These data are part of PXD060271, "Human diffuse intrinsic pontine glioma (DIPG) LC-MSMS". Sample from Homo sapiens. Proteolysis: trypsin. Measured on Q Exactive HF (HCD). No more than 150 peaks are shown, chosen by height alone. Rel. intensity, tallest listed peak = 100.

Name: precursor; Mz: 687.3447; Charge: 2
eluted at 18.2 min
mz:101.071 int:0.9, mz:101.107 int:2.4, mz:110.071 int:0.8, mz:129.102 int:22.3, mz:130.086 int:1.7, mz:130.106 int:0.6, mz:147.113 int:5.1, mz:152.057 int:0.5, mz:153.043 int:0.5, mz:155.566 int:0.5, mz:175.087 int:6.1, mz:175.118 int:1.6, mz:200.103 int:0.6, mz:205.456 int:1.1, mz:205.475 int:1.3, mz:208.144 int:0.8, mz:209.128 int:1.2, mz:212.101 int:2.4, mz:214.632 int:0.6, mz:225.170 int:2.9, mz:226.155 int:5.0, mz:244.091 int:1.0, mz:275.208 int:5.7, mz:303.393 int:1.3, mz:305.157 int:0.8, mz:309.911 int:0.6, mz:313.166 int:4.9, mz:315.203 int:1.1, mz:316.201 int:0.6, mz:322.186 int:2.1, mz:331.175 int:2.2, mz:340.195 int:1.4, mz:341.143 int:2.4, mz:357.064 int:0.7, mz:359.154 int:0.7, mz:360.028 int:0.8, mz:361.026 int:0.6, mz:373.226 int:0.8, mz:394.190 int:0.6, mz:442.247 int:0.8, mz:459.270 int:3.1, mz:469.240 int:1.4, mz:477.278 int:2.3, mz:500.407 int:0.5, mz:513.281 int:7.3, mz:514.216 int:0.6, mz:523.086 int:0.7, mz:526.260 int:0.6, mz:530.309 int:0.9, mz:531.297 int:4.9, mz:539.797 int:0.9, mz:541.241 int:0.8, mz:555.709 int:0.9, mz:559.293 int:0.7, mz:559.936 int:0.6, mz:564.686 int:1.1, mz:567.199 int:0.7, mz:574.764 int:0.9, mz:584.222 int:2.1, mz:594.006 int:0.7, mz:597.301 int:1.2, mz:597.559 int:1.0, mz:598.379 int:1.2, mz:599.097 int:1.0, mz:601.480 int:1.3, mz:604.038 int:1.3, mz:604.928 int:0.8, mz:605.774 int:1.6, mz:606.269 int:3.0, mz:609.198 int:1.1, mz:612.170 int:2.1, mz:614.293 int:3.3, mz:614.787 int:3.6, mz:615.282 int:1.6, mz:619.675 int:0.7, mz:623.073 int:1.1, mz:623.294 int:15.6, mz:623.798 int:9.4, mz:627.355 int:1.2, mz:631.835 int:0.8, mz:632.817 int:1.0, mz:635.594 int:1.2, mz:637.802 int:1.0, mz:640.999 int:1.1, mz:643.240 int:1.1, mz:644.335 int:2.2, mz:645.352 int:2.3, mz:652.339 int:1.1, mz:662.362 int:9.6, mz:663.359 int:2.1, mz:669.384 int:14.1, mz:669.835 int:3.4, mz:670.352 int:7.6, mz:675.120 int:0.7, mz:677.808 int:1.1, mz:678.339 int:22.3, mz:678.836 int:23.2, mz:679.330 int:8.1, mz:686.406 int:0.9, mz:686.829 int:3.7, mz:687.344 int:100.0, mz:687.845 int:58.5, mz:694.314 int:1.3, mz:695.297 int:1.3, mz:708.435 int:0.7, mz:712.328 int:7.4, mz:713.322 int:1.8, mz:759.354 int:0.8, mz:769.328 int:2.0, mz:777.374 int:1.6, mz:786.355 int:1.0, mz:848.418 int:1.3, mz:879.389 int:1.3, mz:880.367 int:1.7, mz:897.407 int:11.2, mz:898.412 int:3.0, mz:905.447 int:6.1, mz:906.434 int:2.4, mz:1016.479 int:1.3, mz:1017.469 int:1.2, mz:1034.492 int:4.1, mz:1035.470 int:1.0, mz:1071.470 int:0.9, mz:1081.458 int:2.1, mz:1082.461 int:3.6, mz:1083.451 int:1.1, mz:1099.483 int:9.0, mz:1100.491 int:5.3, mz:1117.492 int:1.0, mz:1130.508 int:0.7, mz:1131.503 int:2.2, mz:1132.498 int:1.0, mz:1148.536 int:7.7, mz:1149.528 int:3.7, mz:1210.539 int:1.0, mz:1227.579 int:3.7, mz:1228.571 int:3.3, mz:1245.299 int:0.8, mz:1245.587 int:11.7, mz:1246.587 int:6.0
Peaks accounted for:
147.113 → y1 +K
275.208 → y2 +K
477.278 → y3 +W[+15.9949]
662.362 → y5 +GQ
848.418 → y7 +AD
905.447 → y8 +G
1034.492 → y9 +E
1148.536 → y10 +N
574.764 → y10²⁺
1245.587 → y11 +P
623.294 → y11²⁺
226.155 → b2 +KP
340.195 → b3 +N
469.240 → b4 +E
526.260 → b5 +G
597.301 → b6 +A
712.328 → b7 +D
897.407 → b9 +GQ
1099.483 → b10 +W[+15.9949]
1227.579 → b11 +K
614.293 → b11²⁺
129.102 → y1-H2O
130.086 → y1-NH3
459.270 → y3-H2O
1016.479 → y9-H2O
1017.469 → y9-NH3
1130.508 → y10-H2O
1131.503 → y10-NH3
614.787 → y11-NH3²⁺
208.144 → b2-H2O
209.128 → b2-NH3
322.186 → b3-H2O
694.314 → b7-H2O
695.297 → b7-NH3
879.389 → b9-H2O
1081.458 → b10-H2O
1082.461 → b10-NH3
541.241 → b10-H2O²⁺
1210.539 → b11-NH3
605.774 → b11-NH3²⁺
101.107 → a1
678.339 → parent-H2O²⁺
678.836 → parent-NH3²⁺
687.344 → parent²⁺
212.101 → int. PN
244.091 → int. NE
331.175 → int. W[+15.9949]K
341.143 → int. PNE
101.071 → Q immonium
130.106 → y1-H2O M+1
623.798 → y11²⁺ M+1
663.359 → y5 M+1
687.845 → parent²⁺ M+1
898.412 → b9 M+1
1100.491 → b10 M+1
1132.498 → y10-NH3 M+1
1246.587 → y11 M+1
Rank 1: KPNEGADGQW[+15.9949]KK, high
Chemical formula: C59H92N18O20
Mass error: +1.0 ppm
Intensity explained: 74%
Backbone bonds with an ion: 10 of 11
Protein match: SERPINE1 mRNA-binding protein 1 (SERBP1, Q8NC51)
Residues: 310-321
Organism: Homo sapiens
Precursor neutral mass: 1372.675 Da